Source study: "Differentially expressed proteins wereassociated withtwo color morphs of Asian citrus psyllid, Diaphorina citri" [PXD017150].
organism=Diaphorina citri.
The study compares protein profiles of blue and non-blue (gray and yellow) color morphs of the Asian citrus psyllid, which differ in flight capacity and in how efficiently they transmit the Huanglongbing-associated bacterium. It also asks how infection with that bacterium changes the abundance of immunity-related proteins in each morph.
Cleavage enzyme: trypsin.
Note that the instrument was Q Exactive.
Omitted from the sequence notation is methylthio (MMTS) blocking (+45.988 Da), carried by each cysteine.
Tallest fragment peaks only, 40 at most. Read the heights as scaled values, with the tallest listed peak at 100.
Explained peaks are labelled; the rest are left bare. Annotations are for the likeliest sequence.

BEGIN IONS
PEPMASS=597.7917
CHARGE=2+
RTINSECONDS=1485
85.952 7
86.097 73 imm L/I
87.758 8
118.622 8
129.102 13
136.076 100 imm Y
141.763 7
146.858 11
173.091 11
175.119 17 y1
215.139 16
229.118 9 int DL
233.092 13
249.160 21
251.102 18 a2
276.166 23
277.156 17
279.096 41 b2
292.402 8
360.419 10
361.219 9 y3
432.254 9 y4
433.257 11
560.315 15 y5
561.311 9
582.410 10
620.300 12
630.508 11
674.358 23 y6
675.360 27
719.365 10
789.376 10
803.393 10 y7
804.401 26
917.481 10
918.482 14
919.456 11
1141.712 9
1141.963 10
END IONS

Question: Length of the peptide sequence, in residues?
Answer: Residues: 10.

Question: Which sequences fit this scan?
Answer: YDLENQASVR
Posterior probability: 0.99